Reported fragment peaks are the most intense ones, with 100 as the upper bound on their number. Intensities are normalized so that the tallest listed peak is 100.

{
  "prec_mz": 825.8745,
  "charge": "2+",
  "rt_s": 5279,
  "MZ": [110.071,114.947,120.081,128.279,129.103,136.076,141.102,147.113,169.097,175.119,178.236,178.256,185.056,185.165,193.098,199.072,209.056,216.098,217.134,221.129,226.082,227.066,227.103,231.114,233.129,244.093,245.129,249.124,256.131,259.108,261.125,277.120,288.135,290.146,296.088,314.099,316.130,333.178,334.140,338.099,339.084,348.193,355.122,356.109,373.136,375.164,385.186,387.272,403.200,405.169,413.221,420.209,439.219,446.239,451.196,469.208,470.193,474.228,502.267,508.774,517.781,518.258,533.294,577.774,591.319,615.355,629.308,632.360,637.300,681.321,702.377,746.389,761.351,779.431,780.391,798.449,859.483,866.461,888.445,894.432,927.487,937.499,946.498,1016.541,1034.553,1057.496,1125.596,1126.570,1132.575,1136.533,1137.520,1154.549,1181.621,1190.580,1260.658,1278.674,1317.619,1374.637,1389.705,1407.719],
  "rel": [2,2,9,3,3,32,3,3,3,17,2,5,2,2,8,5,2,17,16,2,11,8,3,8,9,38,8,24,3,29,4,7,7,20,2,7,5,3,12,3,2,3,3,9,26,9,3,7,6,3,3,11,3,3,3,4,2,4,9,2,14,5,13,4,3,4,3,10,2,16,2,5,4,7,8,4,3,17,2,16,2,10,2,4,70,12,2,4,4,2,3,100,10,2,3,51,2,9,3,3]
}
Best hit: EFGYPYNVYLDDR
Confidence: confident
PTMs: none; Formula: C77H103N17O24; Mass error: -1.1 ppm; Matched intensity: 39%; Backbone bonds with an ion: 12 of 12; Neutral mass: 1649.734 Da; Stretches of unproven order: none
Identified fragments: y1 (175.119) | y2 (290.146) | y3 (405.169) | y4 (518.258) | y5 (681.321) | y6 (780.391) | y7 (894.432) | y8 (1057.496) | y9 (1154.549) | y9 2+ (577.774) | y10 (1317.619) | y11 (1374.637) | y12 2+ (761.351) | b2 (277.120) | b3 (334.140) | y9-H2O (1136.533) | y9-NH3 (1137.520) | b2-H2O (259.108) | b3-H2O (316.130) | a2 (249.124) | PYN internal (375.164) | PYNVY internal (637.300) | imm F (120.081) | imm Y (136.076)
Further peaks fit a co-eluting peptide: NEEPFPASFVLSGEK (2+, m/z 825.91): y1 (147.113) | b2 (244.093) | y3 (333.178) | b3 (373.136) | y4 (420.209) | y5 (533.294) | y6 (632.360) | y7 (779.431) | y8 (866.461) | y9 (937.499) | y10 (1034.553) | y11 (1181.621) | y12 (1278.674) | y13 (1407.719)

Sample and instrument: Source species: Moorella thermoacetica ATCC 39073. Proteins extracted with 1% SDS and 8 M urea, sonicated, trypsin digested, C18 spin column cleanup; EASY-nano-LC 1200 coupled to Orbitrap Fusion Lumos, DDA, label-free. Experimental condition: strain: ATCC 39073. Proteolytic enzyme: trypsin. The mass spectrometer used was Orbitrap Fusion Lumos, with HCD as the fragmentation method.